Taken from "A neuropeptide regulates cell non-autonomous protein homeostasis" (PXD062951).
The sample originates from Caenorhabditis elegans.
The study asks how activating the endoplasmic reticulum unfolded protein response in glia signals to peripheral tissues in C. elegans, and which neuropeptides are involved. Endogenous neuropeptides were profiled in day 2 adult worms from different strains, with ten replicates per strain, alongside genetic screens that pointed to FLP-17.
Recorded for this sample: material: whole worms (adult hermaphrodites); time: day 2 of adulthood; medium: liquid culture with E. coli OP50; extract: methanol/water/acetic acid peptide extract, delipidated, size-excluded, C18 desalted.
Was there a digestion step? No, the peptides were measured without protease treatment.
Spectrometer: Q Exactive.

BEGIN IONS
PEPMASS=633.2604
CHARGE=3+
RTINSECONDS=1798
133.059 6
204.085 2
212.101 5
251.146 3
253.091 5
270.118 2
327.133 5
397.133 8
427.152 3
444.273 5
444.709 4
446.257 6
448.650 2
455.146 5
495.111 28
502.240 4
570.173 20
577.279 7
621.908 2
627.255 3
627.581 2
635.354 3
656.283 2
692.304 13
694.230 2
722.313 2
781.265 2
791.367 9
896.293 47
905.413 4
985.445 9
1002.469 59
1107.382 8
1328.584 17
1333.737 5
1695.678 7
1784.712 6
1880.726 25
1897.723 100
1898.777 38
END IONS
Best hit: SDDHDPNDPNVDHIGHN, 99%
Formula: C76H108N26O32; Theoretical neutral mass: 1896.7623 Da; Share of listed intensity explained: 50%; Bonds covered: 11 of 16; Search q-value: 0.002; Source protein: Filaggrin-like (CELE_F40F8.5, H2L2A2); Position in protein: 262-278
Peak identities: [(1002.469, "y9"), (896.293, "b8"), (570.173, "b5"), (1328.584, "y12"), (692.304, "y6"), (791.367, "y7"), (985.445, "y9-NH3"), (1107.382, "b10"), (1695.678, "y15"), (577.279, "y5"), (133.059, "y1"), (253.091, "y2-NH3"), (212.101, "y4-NH3++"), (455.146, "b4"), (905.413, "y8"), (627.255, "precursor-H2O+++"), (427.152, "a4"), (251.146, "int. HI"), (656.283, "y12-NH3++"), (722.313, "y13++"), (448.650, "b8++"), (627.581, "precursor-NH3+++"), (270.118, "y2"), (781.265, "b7")]